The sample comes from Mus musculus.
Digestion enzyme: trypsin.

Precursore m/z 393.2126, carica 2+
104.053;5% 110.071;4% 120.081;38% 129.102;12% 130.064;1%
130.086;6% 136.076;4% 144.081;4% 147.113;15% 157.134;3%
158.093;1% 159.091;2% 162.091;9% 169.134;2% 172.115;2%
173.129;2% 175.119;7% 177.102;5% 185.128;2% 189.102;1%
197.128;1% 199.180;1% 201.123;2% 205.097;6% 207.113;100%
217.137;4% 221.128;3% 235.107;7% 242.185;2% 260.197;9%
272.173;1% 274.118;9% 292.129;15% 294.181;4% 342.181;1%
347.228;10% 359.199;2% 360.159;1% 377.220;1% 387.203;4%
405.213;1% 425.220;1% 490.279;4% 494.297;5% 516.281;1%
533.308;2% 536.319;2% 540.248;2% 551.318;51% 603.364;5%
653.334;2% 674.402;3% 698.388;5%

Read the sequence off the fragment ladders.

The precursor at m/z 393.2126, charge 2+, has a neutral mass of 784.411 Da.

Reading the y ions from the C-terminus, with water plus a proton (19.018) as the start:
y1 147.113: +128.095 = K
y(n) 494.297: +347.184 = a gap, not read here
y(n) 551.318: +57.021 = G
y(n) 698.388: +147.070 = F
What remains between the final y ion and the whole peptide (MH+)? 87.03 = S

The b series is read from the N-terminus and starts from a proton (1.007):
b2 235.107: +234.100 = a gap that fits A + Y, or F + S, or H + P (order open)
b3 292.129: +57.022 = G
b4 405.213: +113.084 = L/I
End of the b ladder to MH+ - H2O: 362.19 = a gap, not read here

Across the two ladders, b 405.213 to the complement of y 147.113: 234.10 = a gap that fits A + Y, or F + S, or H + P (order open)

Sequence with mass gaps: SFGL[234.10 Da]K. Any L could be I.

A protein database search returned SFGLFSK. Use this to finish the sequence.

FS weighs 234.100, for the gap of 234.10.
The peptide's calculated mass is 784.412 Da.

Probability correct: 0.98
Fragment ions: 120.081 [F immonium]; 129.102 [y1-H2O]; 130.086 [y1-NH3]; 147.113 [y1]; 177.102 [int(FG-CO)]; 205.097 [int(FG)]; 207.113 [a2]; 235.107 [b2]; 274.118 [b3-H2O]; 292.129 [b3]; 377.220 [a4]; 387.203 [b4-H2O]; 405.213 [b4]; 494.297 [y4]; 533.308 [y5-H2O]; 551.318 [y5]; 698.388 [y6]